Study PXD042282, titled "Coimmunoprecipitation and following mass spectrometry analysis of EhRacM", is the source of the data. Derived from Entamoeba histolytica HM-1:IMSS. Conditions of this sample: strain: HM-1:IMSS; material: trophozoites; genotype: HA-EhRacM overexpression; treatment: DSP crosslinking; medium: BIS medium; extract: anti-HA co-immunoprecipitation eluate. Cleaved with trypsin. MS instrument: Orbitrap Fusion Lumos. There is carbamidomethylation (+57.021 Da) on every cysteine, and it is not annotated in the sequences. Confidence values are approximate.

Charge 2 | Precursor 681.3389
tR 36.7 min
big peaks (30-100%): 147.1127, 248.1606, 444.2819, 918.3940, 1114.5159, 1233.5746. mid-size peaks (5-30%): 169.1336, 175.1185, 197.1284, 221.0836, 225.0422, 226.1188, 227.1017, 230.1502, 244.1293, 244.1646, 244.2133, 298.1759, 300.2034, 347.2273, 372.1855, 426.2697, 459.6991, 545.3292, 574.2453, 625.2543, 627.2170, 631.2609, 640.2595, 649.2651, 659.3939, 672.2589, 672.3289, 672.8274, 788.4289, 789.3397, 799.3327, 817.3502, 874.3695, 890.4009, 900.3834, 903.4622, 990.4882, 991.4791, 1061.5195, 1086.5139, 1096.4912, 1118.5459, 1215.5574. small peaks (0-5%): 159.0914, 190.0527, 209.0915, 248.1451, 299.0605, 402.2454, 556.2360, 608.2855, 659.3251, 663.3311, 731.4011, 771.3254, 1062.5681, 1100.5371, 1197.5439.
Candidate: KDGASDGWTPVTK [0.99]
PTMs: none
Molecular formula: C59H92N16O21
Precursor error: +0.7 ppm
Protein match: Small ribosomal subunit protein uS5 (EHI_020280, C4M7U0)
Position in protein: 30-42
Neutral mass: 1360.663 Da
Residues the ladder does not order: none
Fragment matches: 147.1127 y1; 159.0914 imm W; 169.1336 int PV-28; 197.1284 int PV; 226.1188 b2-18; 227.1017 b2-17; 230.1502 y2-18; 244.1293 b2; 248.1606 y2; 298.1759 int TPV; 347.2273 y3; 372.1855 b4; 426.2697 y4-18; 444.2819 y4; 459.6991 b9^2+; 545.3292 y5; 556.2360 b6-18; 574.2453 b6; 608.2855 b12^2+; 631.2609 b7; 672.3289 prec-18^2+; 672.8274 prec-17^2+; 731.4011 y6; 788.4289 y7; 799.3327 b8-18; 817.3502 b8; 890.4009 a9; 900.3834 b9-18; 903.4622 y8; 918.3940 b9; 990.4882 y9; 1061.5195 y10; 1086.5139 a11; 1100.5371 y11-18; 1114.5159 b11; 1118.5459 y11; 1197.5439 b12-18; 1215.5574 b12; 1233.5746 y12